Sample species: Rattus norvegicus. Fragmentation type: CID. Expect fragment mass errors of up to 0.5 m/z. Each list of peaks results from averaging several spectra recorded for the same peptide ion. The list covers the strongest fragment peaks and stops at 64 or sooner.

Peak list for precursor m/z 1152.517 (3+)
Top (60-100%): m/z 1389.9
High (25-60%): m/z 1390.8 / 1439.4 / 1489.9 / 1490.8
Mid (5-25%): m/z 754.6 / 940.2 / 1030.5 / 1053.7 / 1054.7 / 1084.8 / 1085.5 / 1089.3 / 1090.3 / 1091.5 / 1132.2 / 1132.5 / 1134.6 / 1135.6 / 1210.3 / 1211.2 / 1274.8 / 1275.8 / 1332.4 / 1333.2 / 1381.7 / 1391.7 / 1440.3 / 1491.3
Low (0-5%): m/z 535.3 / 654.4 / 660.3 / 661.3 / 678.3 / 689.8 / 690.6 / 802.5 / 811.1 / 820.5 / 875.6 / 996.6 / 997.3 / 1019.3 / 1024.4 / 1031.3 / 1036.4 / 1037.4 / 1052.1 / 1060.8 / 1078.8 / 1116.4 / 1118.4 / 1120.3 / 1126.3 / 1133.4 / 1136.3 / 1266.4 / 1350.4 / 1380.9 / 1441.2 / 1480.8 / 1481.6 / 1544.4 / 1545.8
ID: ADYQTVDDEIEANIEEIEANEEDIGDGFRR, 0.99
Mods: none | Elemental formula: C144H219N39O60 | Share of listed intensity explained: 47% | From protein: Calpain-2 catalytic subunit (Capn2, Q07009) | Protein's organism: Rattus norvegicus | Residues the ladder does not order: A1-T5, I10-E11, E16-I17, E18-D23, I24-D26, G27-R30
Peak identities: 535.3 = y4 | 660.3 = b6-H2O | 678.3 = b6 | 754.6 = y13(2+) | 802.5 = y7-H2O | 820.5 = y7 | 875.6 = y15(2+) | 940.2 = y16(2+) | 996.6 = y17(2+) | 1019.3 = b9-H2O | 1053.7 = y18(2+) | 1089.3 = y19(2+) | 1210.3 = y21(2+) | 1274.8 = y22(2+) | 1332.4 = y23(2+) | 1389.9 = y24(2+) | 1439.4 = y25(2+) | 1489.9 = y26(2+) or b27(2+)